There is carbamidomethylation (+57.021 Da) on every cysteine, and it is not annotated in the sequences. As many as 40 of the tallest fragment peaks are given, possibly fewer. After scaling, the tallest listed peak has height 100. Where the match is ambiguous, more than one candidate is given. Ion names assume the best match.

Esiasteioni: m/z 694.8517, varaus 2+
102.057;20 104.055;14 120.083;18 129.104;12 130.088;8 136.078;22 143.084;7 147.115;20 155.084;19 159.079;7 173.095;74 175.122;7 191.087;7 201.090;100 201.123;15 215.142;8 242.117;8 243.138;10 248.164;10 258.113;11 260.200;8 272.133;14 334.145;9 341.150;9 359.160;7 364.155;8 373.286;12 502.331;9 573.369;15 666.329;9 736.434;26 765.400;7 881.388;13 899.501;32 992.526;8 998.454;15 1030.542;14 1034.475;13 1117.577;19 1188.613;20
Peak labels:
m/z 147.115: y1 +K
m/z 260.200: y2 +L
m/z 373.286: y3 +L
m/z 502.331: y4 +E
m/z 573.369: y5 +A
m/z 736.434: y6 +Y
m/z 899.501: y7 +Y
m/z 1030.542: y8 +M
m/z 1117.577: y9 +S
m/z 1188.613: y10 +A
m/z 201.090: b2 +AE
m/z 359.160: b4 +AS
m/z 129.104: y1-H2O
m/z 130.088: y1-NH3
m/z 341.150: b4-H2O
m/z 173.095: a2
m/z 159.079: internal AS
m/z 215.142: internal EL-CO
m/z 243.138: internal EL
m/z 364.155: internal YAE
m/z 102.057: imm. E
m/z 104.055: imm. M
m/z 136.078: imm. Y
Peptide: AEASMYYAELLK (99%)
PTMs: none
Elemental formula: C63H97N13O20S
Intensity explained: 71%
Cleavages seen: 10 of 11
Neutral mass: 1387.689 Da
Residues whose order the peaks leave open: A1-E2

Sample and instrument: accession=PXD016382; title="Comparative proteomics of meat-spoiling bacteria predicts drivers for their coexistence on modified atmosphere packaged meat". Sample conditions: material: bacterial cells; medium: meat simulation medium; time: exponential growth phase. Protein digestion was performed with trypsin. Tandem mass spectra were obtained on Q Exactive HF-X by means of HCD fragmentation.